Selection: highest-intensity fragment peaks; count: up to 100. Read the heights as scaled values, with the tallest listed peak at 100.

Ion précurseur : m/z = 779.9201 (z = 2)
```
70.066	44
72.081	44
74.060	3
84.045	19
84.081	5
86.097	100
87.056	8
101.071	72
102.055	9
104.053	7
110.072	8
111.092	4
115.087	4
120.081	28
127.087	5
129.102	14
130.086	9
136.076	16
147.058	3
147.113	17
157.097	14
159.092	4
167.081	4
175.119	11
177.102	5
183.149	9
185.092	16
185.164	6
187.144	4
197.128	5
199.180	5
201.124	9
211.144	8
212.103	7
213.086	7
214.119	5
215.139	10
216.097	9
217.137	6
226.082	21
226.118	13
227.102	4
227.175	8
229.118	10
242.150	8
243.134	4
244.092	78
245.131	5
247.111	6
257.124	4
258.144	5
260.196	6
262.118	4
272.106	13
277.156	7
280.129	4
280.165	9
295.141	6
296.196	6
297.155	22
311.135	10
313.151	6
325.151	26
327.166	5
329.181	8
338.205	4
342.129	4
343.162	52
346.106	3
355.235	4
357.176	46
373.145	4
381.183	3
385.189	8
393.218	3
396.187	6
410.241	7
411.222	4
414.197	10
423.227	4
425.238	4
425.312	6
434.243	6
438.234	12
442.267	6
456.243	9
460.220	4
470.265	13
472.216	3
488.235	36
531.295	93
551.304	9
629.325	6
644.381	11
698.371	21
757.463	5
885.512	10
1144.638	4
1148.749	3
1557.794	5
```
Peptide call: ENVIMSQILPC[Propionamide]IK, 99%
Mods: propionamide on C11 | Molecular formula: C68H119N17O20S2 | Calculated mass: 1557.8259 Da | Mass error: -0.1 ppm | Explained intensity: 60% | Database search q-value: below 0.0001 | Source protein: Serine/threonine-protein phosphatase 2A 65 kDa regulatory subunit A alpha isoform (PPP2R1A, P30153) | Position in protein: 319-331 | Organism: Homo sapiens | Stretches of unproven order: E1-N2, M5-Q7
Explained peaks: 147.11: y1+ | 260.20: y2+ | 434.24: y3+ | 531.30: y4+ | 644.38: y5+ | 757.46: y6+ | 244.09: b2+ | 343.16: b3+ | 456.24: b4+ | 129.10: y1-H2O+ | 130.09: y1-NH3+ | 226.08: b2-H2O+ | 325.15: b3-H2O+ | 438.23: b4-H2O+ | 102.06: a1+ | 216.10: a2+ | 183.15: int LP-CO | 199.18: int IL-CO | 211.14: int LP | 214.12: int NV | 217.14: int IM-CO | 227.18: int IL | 242.15: int QI | 245.13: int IM | 272.11: int PC[Propionamide] | 329.18: int SQI | 355.24: int QIL | 385.19: int LPC[Propionamide] | 442.27: int SQIL | 460.22: int IMSQ | 70.07: imm. P | 72.08: imm. V | 84.05: imm. E-H2O | 84.08: imm. K-NH3 | 86.10: imm. L/I | 87.06: imm. N | 101.07: imm. Q | 104.05: imm. M

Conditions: The sample is from Homo sapiens. Experimental condition: strain: SH-SY5Y; material: cell lysate tryptic digest (pooled, untreated cells); treatment: none (unconverted control digest); dose: none. Digestion: trypsin. These spectra were measured on Q Exactive.